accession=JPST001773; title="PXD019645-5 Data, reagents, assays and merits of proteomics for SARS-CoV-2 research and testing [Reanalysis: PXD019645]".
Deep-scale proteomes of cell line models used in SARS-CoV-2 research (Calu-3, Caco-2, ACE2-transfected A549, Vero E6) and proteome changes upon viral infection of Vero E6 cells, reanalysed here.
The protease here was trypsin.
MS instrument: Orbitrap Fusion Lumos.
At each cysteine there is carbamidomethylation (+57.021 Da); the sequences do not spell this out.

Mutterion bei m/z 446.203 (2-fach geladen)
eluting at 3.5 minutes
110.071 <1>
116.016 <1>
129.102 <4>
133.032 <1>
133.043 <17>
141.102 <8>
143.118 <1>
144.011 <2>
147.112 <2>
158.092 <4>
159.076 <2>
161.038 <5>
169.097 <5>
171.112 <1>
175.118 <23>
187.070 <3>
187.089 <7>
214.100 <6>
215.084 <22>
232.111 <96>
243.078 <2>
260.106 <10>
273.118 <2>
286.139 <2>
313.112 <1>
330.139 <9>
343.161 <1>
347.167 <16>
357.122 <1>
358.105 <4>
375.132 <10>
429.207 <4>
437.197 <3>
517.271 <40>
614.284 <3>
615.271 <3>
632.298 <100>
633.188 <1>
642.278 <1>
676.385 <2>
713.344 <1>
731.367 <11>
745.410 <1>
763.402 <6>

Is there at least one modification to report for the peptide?
No, there is none to report.

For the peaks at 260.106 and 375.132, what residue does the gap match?
With a residue mass of 115.027, aspartate (D) matches the gap of 115.026.

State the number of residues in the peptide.
Length: 8 residues.

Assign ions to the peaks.
y1 +R (175.118); y3 +GD (347.167); y5 +AV (517.271); y6 +D (632.298); y7 +V (731.367); b2 +CV (260.106); b3 +D (375.132); y1-NH3 (158.092); y2-NH3 (273.118); y3-NH3 (330.139); y4-NH3 (429.207); y6-H2O (614.284); y6-NH3 (615.271); b3-H2O (357.122); a1 (133.043); a2 (232.111); parent-H2O++ (437.197); internal AV-CO (143.118); internal DA-CO (159.076); internal AV (171.112); internal DA (187.070); internal VDA (286.139); internal DAVG (343.161)

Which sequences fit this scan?
1. CVDAVGDR | very high